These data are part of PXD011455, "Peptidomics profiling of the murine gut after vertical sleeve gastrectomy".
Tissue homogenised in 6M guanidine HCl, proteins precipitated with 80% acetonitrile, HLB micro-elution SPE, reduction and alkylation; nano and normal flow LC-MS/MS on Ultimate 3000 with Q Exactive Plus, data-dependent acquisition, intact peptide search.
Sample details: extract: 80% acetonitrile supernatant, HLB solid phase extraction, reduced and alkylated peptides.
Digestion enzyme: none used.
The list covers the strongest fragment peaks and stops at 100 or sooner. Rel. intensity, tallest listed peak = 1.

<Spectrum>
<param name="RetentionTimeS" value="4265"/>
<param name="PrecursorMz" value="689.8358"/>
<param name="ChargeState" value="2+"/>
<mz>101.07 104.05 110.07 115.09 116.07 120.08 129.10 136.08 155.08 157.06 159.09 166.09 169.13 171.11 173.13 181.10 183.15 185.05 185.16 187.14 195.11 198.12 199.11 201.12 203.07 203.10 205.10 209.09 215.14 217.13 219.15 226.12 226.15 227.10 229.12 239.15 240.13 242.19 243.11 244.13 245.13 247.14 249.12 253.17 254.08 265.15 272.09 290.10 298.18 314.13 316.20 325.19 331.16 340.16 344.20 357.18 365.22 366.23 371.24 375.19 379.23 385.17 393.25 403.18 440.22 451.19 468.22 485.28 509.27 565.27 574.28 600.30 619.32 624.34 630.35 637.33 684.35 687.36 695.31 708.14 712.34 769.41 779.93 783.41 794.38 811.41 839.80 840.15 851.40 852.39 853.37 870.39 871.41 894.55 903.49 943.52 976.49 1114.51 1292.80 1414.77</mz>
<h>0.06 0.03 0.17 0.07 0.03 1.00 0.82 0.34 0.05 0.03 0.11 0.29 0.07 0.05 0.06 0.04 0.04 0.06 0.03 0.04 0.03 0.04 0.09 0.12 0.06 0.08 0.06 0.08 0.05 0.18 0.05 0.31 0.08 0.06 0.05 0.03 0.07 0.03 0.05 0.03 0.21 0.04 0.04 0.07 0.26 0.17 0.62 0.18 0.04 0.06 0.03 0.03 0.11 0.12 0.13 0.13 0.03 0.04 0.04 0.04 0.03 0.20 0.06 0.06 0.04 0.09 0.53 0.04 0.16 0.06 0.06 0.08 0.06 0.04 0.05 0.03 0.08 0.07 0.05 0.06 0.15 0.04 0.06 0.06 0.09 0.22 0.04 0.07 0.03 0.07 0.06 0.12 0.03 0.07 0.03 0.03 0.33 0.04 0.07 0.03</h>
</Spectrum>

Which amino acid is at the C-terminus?
F, phenylalanine.

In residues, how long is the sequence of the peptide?
A total of 12 residues.

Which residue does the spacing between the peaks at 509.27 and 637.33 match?
The gap comes to 128.06. The residue that fits is glutamine (Q), residue mass 128.06.

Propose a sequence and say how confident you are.
#1 DSSLPQNQPFVF | 0.99

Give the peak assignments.
101.07 = immonium Q; 120.08 = immonium F; 166.09 = y1; 185.05 = b2-18; 203.07 = b2; 247.14 = y2-18; 265.15 = y2; 272.09 = b3-18; 290.10 = b3; 340.16 = int PQN; 344.20 = int PFV; 375.19 = a4; 385.17 = b4-18; 403.18 = b4; 468.22 = int PQNQ; 509.27 = y4; 565.27 = int PQNQP; 637.33 = y5; 712.34 = int PQNQPF; 852.39 = b8-18; 853.37 = b8-17; 870.39 = b8; 976.49 = y8; 1114.51 = b10